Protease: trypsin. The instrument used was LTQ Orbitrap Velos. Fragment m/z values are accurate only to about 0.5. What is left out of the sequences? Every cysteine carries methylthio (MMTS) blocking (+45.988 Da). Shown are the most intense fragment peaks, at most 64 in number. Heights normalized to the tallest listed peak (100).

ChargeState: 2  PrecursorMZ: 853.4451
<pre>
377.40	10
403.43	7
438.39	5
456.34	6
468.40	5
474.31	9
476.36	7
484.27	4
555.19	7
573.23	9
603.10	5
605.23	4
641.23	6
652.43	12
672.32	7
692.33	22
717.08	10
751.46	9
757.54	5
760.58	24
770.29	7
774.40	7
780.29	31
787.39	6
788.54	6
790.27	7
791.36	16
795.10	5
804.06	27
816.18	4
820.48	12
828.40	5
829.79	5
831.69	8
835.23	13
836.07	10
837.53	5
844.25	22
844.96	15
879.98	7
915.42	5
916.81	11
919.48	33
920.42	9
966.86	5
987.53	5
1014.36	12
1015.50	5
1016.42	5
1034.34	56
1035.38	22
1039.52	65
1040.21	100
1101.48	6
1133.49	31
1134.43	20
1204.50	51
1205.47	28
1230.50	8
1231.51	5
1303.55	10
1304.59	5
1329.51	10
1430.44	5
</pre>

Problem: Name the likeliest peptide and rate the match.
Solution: VSSEVAVDKVSEVTEK (confidence 0.99)

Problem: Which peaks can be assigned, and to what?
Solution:
y4: 476.36
y5: 605.23
y6: 692.33
y7: 791.36
y8: 919.48
y9: 1034.34
y10: 1133.49
y11: 1204.50
y12: 1303.55
y12²⁺: 652.43
y13²⁺: 717.08
y14²⁺: 760.58
y15²⁺: 804.06
b6: 573.23
b7: 672.32
b8: 787.39
b9: 915.42
b10: 1014.36
b11: 1101.48
b12: 1230.50
b13: 1329.51
b14: 1430.44
b15²⁺: 780.29
y7-NH3: 774.40
y9-H2O: 1016.42
y14-H2O²⁺: 751.46
b5-H2O: 484.27
b6-H2O: 555.19
a5: 474.31
p-H2O²⁺: 844.25
y8+i: 920.42
b10+i: 1015.50
y9+i: 1035.38
y10+i: 1134.43
y11+i: 1205.47
b12+i: 1231.51
y12+i: 1304.59

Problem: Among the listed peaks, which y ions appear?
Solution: y4, y5, y6, y7, y8, y9, y10, y11, y12, y13, y14 and y15.

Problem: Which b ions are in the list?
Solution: b6, b7, b8, b9, b10, b11, b12, b13, b14 and b15.

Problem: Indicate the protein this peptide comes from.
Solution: Putative glutamic acid-rich protein (A0A7S5HG48), residues 4 to 19.